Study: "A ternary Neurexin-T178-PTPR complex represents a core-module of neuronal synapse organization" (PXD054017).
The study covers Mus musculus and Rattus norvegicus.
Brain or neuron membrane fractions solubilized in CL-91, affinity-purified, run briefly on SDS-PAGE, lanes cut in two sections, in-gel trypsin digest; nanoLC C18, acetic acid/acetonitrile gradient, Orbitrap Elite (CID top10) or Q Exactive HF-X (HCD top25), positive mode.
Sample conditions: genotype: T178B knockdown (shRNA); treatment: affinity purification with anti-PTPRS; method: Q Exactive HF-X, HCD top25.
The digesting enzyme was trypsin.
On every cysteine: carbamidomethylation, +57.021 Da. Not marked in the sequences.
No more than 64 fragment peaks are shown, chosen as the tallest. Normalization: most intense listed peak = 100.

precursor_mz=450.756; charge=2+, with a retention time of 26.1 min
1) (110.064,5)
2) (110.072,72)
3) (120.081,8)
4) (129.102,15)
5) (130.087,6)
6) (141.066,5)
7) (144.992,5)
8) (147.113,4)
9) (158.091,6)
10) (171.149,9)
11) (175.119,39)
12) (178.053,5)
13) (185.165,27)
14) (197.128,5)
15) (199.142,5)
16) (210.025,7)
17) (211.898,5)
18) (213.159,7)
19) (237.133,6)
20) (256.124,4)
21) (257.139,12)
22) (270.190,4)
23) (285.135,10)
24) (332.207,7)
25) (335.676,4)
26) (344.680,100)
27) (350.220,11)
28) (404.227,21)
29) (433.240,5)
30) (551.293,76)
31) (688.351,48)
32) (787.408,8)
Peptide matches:
1. LVHFTQR, 0.99
PTMs: none; Share of listed intensity explained: 84%; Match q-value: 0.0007; Measured neutral mass: 899.497 Da
What each peak is: 175.119 = y1, 404.227 = y3, 551.293 = y4, 688.351 = y5, 344.680 = y5²⁺, 787.408 = y6, 213.159 = b2, 350.220 = b3, 158.091 = y1-NH3, 335.676 = y5-H2O²⁺, 332.207 = b3-H2O, 185.165 = a2, 237.133 = int(VH), 257.139 = int(HF-CO), 285.135 = int(HF), 110.072 = Imm-H, 120.081 = Imm-F